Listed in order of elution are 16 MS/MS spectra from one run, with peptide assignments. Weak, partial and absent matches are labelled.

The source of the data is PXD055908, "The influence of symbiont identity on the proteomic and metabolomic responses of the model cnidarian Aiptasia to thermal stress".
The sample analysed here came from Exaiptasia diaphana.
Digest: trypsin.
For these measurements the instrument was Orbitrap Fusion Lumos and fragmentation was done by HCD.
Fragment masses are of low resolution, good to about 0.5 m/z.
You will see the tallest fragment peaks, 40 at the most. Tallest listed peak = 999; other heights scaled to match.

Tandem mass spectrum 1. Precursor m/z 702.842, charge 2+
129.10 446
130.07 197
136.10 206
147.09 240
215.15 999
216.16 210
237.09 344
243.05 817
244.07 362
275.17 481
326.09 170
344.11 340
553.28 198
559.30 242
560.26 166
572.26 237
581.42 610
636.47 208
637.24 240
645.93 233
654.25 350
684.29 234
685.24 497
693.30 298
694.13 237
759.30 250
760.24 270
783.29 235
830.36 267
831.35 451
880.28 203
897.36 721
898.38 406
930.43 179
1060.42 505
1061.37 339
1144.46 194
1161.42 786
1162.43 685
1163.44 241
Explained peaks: 147.09 [y_1 +K], 275.17 [y_2 +K], 553.28 [y_4 +YD], 654.25 [y_5 +T], 783.29 [y_6 +E], 897.36 [y_7 +N], 1060.42 [y_8 +Y], 1161.42 [y_9 +T], 581.42 [y_9++], 645.93 [y_10++ +E], 243.05 [b_2 +LE], 344.11 [b_3 +T], 129.10 [y_1-H2O], 880.28 [y_7-NH3], 1144.46 [y_9-NH3], 572.26 [y_9-H2O++], 326.09 [b_3-H2O], 215.15 [a_2], 693.30 [parent-H2O++], 136.10 [imm. Y], 898.38 [y_7 isotope], 1061.37 [y_8 isotope], 1162.43 [y_9 isotope]
Peptide matches:
* LETYNETYDKK picked at isotope +1 - 99%
Mods: none
Chemical formula: C62H94N14O23
Protein: Uncharacterized protein (A0A913WWE5)
Organism: Exaiptasia diaphana
Precursor neutral mass: 1403.669 Da (M+1 peak)

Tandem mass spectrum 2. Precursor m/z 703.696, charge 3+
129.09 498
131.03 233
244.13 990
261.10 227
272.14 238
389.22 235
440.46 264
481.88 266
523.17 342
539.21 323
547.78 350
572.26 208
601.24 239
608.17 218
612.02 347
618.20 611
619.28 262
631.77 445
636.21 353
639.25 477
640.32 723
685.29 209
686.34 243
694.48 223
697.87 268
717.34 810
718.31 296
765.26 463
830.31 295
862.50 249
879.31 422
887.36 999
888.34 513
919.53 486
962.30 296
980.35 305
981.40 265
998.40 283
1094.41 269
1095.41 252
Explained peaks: 261.10 [y_2 +NK], 389.22 [y_3 +K], 618.20 [y_5 +ND], 717.34 [y_6 +V], 830.31 [y_7 +L], 887.36 [y_8 +G], 862.50 [y_15++], 919.53 [y_16++ +N], 272.14 [b_2 +(cam)-TI], 523.17 [b_4 +NH], 636.21 [b_5 +L], 765.26 [b_6 +E], 879.31 [b_7 +N], 440.46 [b_7++], 980.35 [b_8 +T], 1094.41 [b_9 +N], 547.78 [b_9++], 612.02 [b_10++ +Q], 640.32 [b_11++ +G], 601.24 [y_5-NH3], 998.40 [y_9-NH3], 962.30 [b_8-H2O], 244.13 [a_2], 131.03 [a_1 or y_2++], 697.87 [parent-H2O+++], 619.28 [y_5 isotope], 718.31 [y_6 isotope], 888.34 [y_8 isotope]
Peptide matches:
* (cam)-TINHLENTNQGLVNDKNK - 45%
* TINH(cam)LENTNQGLVNDKNK - 5%
* other - 50%
Precursor neutral mass: 2108.066 Da

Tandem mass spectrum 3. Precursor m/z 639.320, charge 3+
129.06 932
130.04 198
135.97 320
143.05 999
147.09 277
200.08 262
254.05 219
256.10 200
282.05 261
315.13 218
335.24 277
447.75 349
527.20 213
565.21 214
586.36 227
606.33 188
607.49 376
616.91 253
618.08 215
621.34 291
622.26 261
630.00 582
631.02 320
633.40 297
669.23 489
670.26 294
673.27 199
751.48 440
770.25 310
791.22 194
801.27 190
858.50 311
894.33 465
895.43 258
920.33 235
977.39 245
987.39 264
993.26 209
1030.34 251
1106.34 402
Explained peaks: 527.20 [y_4], 770.25 [y_6 +DQ], 1030.34 [y_8 +LM(ox)], 565.21 [y_9++ +V], 630.00 [y_10++ +E], 751.48 [y_13++ +SGV], 801.27 [y_14++ +V], 858.50 [y_15++ +D], 200.08 [b_2 +AK], 315.13 [b_3 +D]
Peptide matches:
* AKDVSGVEVLM(ox)DQHQSR picked at isotope +1 - 99%
Mods: oxidation on M11
Chemical formula: C78H131N25O29S
Precursor neutral mass: 1914.938 Da (M+1 peak)

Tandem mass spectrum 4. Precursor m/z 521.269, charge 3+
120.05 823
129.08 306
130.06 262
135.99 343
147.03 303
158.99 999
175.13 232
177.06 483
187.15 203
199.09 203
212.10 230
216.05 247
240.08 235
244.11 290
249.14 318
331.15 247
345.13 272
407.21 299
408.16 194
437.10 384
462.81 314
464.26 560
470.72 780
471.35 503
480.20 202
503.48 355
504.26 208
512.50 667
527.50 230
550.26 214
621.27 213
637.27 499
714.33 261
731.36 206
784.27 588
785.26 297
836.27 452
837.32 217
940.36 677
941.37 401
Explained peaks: 147.03 [y_1 +K], 407.21 [y_3 +PY], 714.33 [y_6 +VAH], 940.36 [y_8 +PE], 470.72 [y_8++], 527.50 [y_9++ +L], 345.13 [b_3 +TGW], 621.27 [b_5 +YL], 129.08 [y_1-H2O], 480.20 [a_4], 135.99 [imm. Y], 941.37 [y_8 isotope]
Peptide matches:
* TGWYLPEVAHPYK picked at isotope +1 - 99%
Mods: none
Chemical formula: C76H105N17O19
Protein: DJ-1/PfpI domain-containing protein (A0A913XRD9)
Organism: Exaiptasia diaphana
Precursor neutral mass: 1560.785 Da (M+1 peak)

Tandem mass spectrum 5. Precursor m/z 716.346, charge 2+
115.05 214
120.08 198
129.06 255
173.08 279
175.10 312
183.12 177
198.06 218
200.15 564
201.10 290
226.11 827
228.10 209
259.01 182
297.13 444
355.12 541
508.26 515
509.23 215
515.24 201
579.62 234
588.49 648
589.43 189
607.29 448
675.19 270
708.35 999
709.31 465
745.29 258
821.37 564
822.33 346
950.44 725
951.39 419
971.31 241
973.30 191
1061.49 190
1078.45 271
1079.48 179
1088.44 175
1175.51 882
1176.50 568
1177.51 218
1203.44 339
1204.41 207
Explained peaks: 175.10 [y_1 +R], 515.24 [y_4 +VQL], 745.29 [y_6 +DD], 973.30 [y_8 +DI], 1088.44 [y_9 +D], 1203.44 [y_10 +D], 228.10 [b_2 +NL], 200.15 [a_2], 1204.41 [y_10 isotope]
Peptide matches:
* NLDDDIDDVQLR picked at isotope +1 - 90%
Mods: none
Chemical formula: C58H95N17O25
Protein: Polyadenylate-binding protein (A0A913XXZ3)
Organism: Exaiptasia diaphana
Precursor neutral mass: 1430.677 Da (M+1 peak)

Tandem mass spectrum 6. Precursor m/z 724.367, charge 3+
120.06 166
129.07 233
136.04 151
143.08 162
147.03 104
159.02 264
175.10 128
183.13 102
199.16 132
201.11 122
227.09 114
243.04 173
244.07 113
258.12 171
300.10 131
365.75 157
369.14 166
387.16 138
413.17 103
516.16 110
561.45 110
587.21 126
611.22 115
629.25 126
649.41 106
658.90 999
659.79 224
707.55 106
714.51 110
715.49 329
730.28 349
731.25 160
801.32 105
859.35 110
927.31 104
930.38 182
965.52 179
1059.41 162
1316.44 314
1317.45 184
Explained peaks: 175.10 [y_1 +R], 730.28 [y_6], 365.75 [y_6++], 859.35 [y_7 +E], 930.38 [y_8 +A], 1059.41 [y_9 +E], 1316.44 [y_11 +PC(cam)], 658.90 [y_11++], 715.49 [y_12++ +I], 201.11 [b_2 +LS], 387.16 [b_3 +E(cam)], 629.25 [b_5 +LE], 369.14 [b_3-H2O], 611.22 [b_5-H2O], 731.25 [y_6 isotope], 1317.45 [y_11 isotope]
Peptide matches:
* LSE(cam)LEIIPC(cam)EAEPC(cam)GLKR - 55%
* (cam)-LSELEIIPC(cam)EAEPC(cam)GLKR - 15%
* other - 30%
Precursor neutral mass: 2170.079 Da

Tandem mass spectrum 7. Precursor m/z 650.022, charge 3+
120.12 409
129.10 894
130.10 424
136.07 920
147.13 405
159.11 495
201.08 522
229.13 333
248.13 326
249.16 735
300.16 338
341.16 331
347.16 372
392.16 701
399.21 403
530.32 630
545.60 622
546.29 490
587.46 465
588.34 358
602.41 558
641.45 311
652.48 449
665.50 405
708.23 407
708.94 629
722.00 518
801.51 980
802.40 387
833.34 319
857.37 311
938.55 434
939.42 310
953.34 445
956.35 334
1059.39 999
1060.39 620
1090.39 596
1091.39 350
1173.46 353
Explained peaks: 147.13 [y_1 +K], 833.34 [y_8], 1059.39 [y_10 +PE], 530.32 [y_10++], 1173.46 [y_11 +N], 587.46 [y_11++], 665.50 [y_13++ +GV], 722.00 [y_14++ +L], 392.16 [b_3 +LYD], 129.10 [y_1-H2O], 249.16 [a_2], 136.07 [imm. Y], 1060.39 [y_10 isotope]
Peptide matches:
* LYDILGVNPEASASEIKK picked at isotope +1 - 90%
Mods: none
Chemical formula: C87H143N21O29
Protein: DnaJ homolog subfamily A member 1 (A0A913XKV8)
Organism: Exaiptasia diaphana
Precursor neutral mass: 1947.044 Da (M+1 peak)

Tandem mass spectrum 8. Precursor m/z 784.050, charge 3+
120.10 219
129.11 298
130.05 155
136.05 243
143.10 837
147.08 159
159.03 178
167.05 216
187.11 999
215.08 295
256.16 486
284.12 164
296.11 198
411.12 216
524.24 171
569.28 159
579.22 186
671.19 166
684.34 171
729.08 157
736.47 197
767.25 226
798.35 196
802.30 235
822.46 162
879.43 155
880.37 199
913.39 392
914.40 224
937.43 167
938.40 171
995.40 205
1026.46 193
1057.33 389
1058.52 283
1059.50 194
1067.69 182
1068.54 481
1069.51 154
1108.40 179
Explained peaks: 147.08 [y_1 +K], 802.30 [y_8], 1057.33 [y_11 +GPT], 729.08 [y_15++], 879.43 [y_17++ +DW], 215.08 [b_2 +TI], 129.11 [y_1-H2O], 284.12 [y_3-NH3], 187.11 [a_2], 120.10 [imm. F], 159.03 [imm. W], 1058.52 [y_11 isotope]
Peptide matches:
* TIDDFDWTLGKGPTPSESTGPK picked at isotope +1 - 75%
* other - 25%
Precursor neutral mass: 2349.128 Da (M+1 peak)

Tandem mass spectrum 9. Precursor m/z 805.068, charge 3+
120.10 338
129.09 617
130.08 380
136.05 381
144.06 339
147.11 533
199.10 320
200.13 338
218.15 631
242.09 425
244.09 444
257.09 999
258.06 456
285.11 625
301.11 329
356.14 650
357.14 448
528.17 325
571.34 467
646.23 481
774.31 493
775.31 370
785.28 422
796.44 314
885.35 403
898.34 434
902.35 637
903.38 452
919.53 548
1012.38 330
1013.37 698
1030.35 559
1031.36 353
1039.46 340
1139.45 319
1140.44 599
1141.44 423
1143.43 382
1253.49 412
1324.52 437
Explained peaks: 147.11 [y_1 +K], 218.15 [y_2 +A], 646.23 [y_6], 774.31 [y_7 +Q], 902.35 [y_8 +Q], 1030.35 [y_9 +Q], 1143.43 [y_10 +L], 301.11 [b_2 +D(cam)K], 528.17 [b_4 +NI], 785.28 [b_6 +EQ], 898.34 [b_7 +L], 1012.38 [b_8 +N], 571.34 [b_9++ +E], 903.38 [y_8 isotope], 1031.36 [y_9 isotope]
Peptide matches:
* D(cam)KNIEQLNEELQQQDEAIAK - 45%
* (cam)-DKNIEQLNEELQQQDEAIAK - 10%
* DK(cam)NIEQLNEELQQQDEAIAK - 5%
* other - 40%
Precursor neutral mass: 2412.182 Da

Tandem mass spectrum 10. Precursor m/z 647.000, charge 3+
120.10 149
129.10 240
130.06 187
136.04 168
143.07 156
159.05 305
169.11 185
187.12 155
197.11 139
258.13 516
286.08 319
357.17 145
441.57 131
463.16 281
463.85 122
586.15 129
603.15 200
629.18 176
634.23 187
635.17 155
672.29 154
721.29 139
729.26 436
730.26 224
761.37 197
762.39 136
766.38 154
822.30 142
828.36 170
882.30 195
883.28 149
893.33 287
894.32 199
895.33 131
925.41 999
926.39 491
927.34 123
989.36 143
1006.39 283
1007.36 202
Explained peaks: 672.29 [y_6], 729.26 [y_7 +G], 828.36 [y_8 +V], 925.41 [y_9 +P], 463.16 [y_9++], 603.15 [b_6], 634.23 [b_13++], 586.15 [b_6-NH3], 441.57 [b_9-H2O++], 882.30 [b_18++ or b_9-H2O], 730.26 [y_7 isotope], 926.39 [y_9 isotope]
Peptide matches:
* C(cam)VDNGGPISIPVGPETLGR picked at isotope +1 - 90%
Mods: carbamidomethylation on C1
Chemical formula: C82H136N24O28S
Protein: ATP synthase subunit beta (A0A913WY50)
Organism: Exaiptasia diaphana
Precursor neutral mass: 1937.978 Da (M+1 peak)

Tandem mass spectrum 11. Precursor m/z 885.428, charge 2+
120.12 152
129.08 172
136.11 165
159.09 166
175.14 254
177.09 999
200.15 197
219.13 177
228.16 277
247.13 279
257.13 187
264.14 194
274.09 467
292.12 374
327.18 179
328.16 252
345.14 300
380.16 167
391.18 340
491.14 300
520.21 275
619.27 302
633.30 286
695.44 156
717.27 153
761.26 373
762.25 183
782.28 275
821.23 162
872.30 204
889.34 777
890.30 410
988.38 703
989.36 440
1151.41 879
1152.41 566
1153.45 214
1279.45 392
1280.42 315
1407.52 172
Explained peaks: 175.14 [y_1 +R], 391.18 [y_3 +SE], 520.21 [y_4 +E], 633.30 [y_5 +L], 761.26 [y_6 +Q], 889.34 [y_7 +Q], 988.38 [y_8 +V], 1151.41 [y_9 +Y], 1279.45 [y_10 +Q], 1407.52 [y_11 +Q], 292.12 [b_2 +(cam)-FS], 491.14 [b_4 +AQ], 619.27 [b_5 +Q], 782.28 [b_6 +Y], 872.30 [y_7-NH3], 695.44 [y_11-H2O++], 274.09 [b_2-H2O], 345.14 [b_3-H2O], 177.09 [a_1], 264.14 [a_2], 120.12 [imm. F], 136.11 [imm. Y], 762.25 [y_6 isotope], 890.30 [y_7 isotope], 989.36 [y_8 isotope], 1152.41 [y_9 isotope], 1280.42 [y_10 isotope]
Peptide matches:
* (cam)-FSAQQYVQQLESER - 70%
* other - 30%
Precursor neutral mass: 1768.841 Da

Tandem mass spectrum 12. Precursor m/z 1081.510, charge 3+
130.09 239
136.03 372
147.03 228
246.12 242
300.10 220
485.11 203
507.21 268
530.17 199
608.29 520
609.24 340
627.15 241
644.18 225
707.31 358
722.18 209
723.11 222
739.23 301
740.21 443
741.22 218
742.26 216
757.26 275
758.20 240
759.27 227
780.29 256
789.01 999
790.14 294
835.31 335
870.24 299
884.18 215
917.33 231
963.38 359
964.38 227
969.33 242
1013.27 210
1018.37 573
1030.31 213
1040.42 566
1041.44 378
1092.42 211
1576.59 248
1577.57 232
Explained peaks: 147.03 [y_1 +K], 246.12 [y_2 +V], 507.21 [y_4 +NF], 608.29 [y_5 +T], 707.31 [y_6 +V], 835.31 [y_7 +Q], 963.38 [y_8 +Q], 1092.42 [y_9 +E], 1576.59 [y_14], 789.01 [y_14++], 530.17 [b_5], 644.18 [b_6 +N], 757.26 [b_7 +I], 917.33 [b_8 +C(cam)], 1030.31 [b_9 +I], 1018.37 [b_19++], 130.09 [y_1-NH3], 627.15 [b_6-NH3], 739.23 [b_7-H2O], 1013.27 [b_9-NH3], 740.21 [b_7-NH3 or y_13++], 780.29 [y_14-NH3++ or y_14-H2O++], 136.03 [imm. Y], 964.38 [y_8 isotope], 1577.57 [y_14 isotope]
Peptide matches:
* EASNQNIC(cam)IGNTYSLPSDANEQQVTNFVK picked at isotope +1 - 98%
Mods: carbamidomethylation on C8
Chemical formula: C136H213N39O51S
Protein: G-protein coupled receptors family 3 profile domain-containing protein (A0A913XEA7)
Organism: Exaiptasia diaphana
Precursor neutral mass: 3241.508 Da (M+1 peak)

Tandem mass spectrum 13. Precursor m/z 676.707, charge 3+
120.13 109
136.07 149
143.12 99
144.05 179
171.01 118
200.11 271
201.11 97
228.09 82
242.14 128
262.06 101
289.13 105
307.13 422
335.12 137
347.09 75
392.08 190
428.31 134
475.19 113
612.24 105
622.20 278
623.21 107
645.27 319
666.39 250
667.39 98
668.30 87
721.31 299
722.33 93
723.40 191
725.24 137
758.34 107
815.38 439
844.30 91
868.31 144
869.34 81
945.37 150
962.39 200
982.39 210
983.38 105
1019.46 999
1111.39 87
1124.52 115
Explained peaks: 844.30 [y_8], 945.37 [y_9 +T], 171.01 [b_1 +(cam)-I], 242.14 [b_2 +A], 612.24 [b_6-H2O], 725.24 [b_7-H2O], 143.12 [a_1], 428.31 [y_4 or b_4]
Peptide matches:
* (cam)-IAADTTLLQVTSTVEPVGR - 40%
* other - 60%
Precursor neutral mass: 2027.099 Da

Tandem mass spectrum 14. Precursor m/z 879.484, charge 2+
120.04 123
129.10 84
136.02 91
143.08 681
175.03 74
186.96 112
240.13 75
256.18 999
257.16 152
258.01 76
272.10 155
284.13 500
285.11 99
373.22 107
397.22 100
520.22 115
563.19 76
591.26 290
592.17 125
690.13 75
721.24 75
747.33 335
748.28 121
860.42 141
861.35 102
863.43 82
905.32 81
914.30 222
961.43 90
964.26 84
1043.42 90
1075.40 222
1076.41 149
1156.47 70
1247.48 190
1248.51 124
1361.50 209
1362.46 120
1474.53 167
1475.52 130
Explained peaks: 175.03 [y_1 +R], 272.10 [y_2 +P], 373.22 [y_3 +T], 520.22 [y_4 +F], 591.26 [y_5 +A], 690.13 [y_6 +V], 747.33 [y_7 +G], 860.42 [y_8 +L], 961.43 [y_9 +T], 1075.40 [y_10 +N], 1247.48 [y_12 +GD], 1361.50 [y_13 +N], 284.13 [b_2 +(cam)-LL], 397.22 [b_3 +L], 143.08 [a_1], 256.18 [a_2], 120.04 [imm. F], 592.17 [y_5 isotope], 748.28 [y_7 isotope], 1076.41 [y_10 isotope], 1248.51 [y_12 isotope], 1362.46 [y_13 isotope]
Peptide matches:
* (cam)-LLLNGDNTLGVAFTPR - 70%
* other - 30%
Precursor neutral mass: 1756.953 Da

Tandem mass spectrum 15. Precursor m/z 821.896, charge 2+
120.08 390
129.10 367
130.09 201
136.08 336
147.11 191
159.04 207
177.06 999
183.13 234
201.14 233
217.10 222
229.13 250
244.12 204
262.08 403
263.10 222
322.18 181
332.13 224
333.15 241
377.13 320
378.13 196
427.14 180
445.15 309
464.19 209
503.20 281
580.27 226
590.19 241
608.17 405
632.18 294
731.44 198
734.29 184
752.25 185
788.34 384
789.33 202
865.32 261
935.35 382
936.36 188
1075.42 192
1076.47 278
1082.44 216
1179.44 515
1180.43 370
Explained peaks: 147.11 [y_1 +K], 333.15 [y_3 +AD], 503.20 [y_5 +GI], 632.18 [y_6 +E], 731.44 [y_7 +V], 788.34 [y_8 +G], 935.35 [y_9 +F], 1082.44 [y_10 +F], 590.19 [y_11++ +P], 377.13 [b_3 +(cam)-FGD], 464.19 [b_4 +S], 129.10 [y_1-H2O], 177.06 [a_1], 244.12 [b_2-H2O or y_2-H2O], 262.08 [y_2 or b_2], 1179.44 [y_11 or b_11-H2O], 120.08 [imm. F], 789.33 [y_8 isotope], 936.36 [y_9 isotope]
Peptide matches:
* (cam)-FGDSPFFGVEGIADK - 65%
* FGD(cam)SPFFGVEGIADK - 5%
* other - 30%
Precursor neutral mass: 1641.777 Da

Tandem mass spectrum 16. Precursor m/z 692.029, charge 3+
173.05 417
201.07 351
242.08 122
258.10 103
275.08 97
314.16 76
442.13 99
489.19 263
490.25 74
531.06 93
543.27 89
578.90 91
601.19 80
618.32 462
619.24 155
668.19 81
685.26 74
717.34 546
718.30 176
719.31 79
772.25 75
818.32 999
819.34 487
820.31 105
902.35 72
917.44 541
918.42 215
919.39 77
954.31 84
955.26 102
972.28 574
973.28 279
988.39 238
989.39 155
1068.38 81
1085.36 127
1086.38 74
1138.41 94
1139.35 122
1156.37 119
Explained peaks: 275.08 [y_2 +QK], 489.19 [y_4 +TL], 618.32 [y_5 +E], 717.34 [y_6 +V], 818.32 [y_7 +T], 917.44 [y_8 +V], 988.39 [y_9 +A], 201.07 [b_2 +SL], 314.16 [b_3 +L], 442.13 [b_4 +Q], 685.26 [b_6 +NE], 972.28 [b_9 +GDD], 1085.36 [b_10 +L], 543.27 [b_10++], 1156.37 [b_11 +A], 578.90 [b_11++], 258.10 [y_2-NH3], 601.19 [y_5-NH3], 668.19 [b_6-NH3], 954.31 [b_9-H2O], 1068.38 [b_10-NH3], 1138.41 [b_11-H2O], 173.05 [a_2], 490.25 [y_4 isotope], 619.24 [y_5 isotope], 718.30 [y_6 isotope], 819.34 [y_7 isotope], 918.42 [y_8 isotope], 973.28 [b_9 isotope], 989.39 [y_9 isotope], 1086.38 [b_10 isotope]
Peptide matches:
* SLLQNEGDDLAVTVETLQK picked at isotope +1 - 95%
Mods: none
Chemical formula: C88H149N23O34
Precursor neutral mass: 2073.065 Da (M+1 peak)